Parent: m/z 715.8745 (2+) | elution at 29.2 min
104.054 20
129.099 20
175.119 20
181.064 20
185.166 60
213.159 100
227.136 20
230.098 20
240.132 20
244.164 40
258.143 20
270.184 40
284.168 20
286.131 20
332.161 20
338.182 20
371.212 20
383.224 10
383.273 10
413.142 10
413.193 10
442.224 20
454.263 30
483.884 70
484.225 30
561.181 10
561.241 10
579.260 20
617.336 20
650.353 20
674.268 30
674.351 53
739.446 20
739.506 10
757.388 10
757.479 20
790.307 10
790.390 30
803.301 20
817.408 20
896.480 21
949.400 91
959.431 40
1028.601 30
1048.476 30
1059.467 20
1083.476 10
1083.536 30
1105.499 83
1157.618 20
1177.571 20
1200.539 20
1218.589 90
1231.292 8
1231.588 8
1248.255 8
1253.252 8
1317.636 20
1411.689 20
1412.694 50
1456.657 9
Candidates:
1. IVIGVC(+57.02)DGPMLEK (prob. 99%)
Elemental formula: C62H107N15O19S2
Precursor error: +2.5 ppm
Intensity explained: 37%
Cleavages seen: 7 of 12
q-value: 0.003
Order not fixed by the main ion series: C6-D7, P9-K13
Explained peaks: 213.159 = b2 | 949.400 = y8 | 1218.589 = y11 | 1105.499 = y10 | 185.166 = a2 | 674.351 = y6 | 1048.476 = y9 | 104.054 = imm M | 258.143 = y2-H2O | 617.336 = y5 | 1317.636 = y12 | 757.388 = b7

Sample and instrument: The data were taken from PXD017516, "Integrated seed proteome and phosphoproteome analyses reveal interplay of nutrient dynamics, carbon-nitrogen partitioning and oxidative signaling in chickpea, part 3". Species of origin: Cicer arietinum. Sample conditions: material: seed; extract: TiO2 phosphopeptide enrichment. The proteins had been digested by trypsin. Spectra from TripleTOF 6600.